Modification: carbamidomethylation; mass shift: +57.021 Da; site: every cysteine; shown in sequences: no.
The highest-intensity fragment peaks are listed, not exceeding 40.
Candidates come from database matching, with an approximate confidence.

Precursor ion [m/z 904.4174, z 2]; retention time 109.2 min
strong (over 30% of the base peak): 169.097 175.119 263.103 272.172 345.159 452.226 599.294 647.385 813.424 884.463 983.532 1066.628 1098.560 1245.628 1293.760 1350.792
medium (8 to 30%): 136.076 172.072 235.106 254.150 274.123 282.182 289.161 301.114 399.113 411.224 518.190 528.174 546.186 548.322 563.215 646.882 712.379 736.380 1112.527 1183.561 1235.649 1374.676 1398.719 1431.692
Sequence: FDNGEFDVATLFYNR
P(correct): 99%
Other candidates: -
Modified residues: none; Theoretical neutral mass: 1806.8213 Da; Mass error: -0.6 ppm; Protein's organism: Paracoccus denitrificans; Measured neutral mass: 1806.820 Da; Order not fixed by the main ion series: F1-D2
Peak assignments:
175.119: y1
289.161: y2
452.226: y3
599.294: y4
712.379: y5
813.424: y6
884.463: y7
983.532: y8
1098.560: y9
1245.628: y10
1374.676: y11
1431.692: y12
263.103: b2
563.215: b5
546.186: b5-NH3
235.106: a2
172.072: NG internal
301.114: NGE internal
136.076: immonium Y

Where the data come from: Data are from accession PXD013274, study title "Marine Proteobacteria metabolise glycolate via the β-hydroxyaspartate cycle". The analysed material came from Paracoccus denitrificans PD1222. Proteins were proteolysed with trypsin. Mass spectrometer: Q Exactive.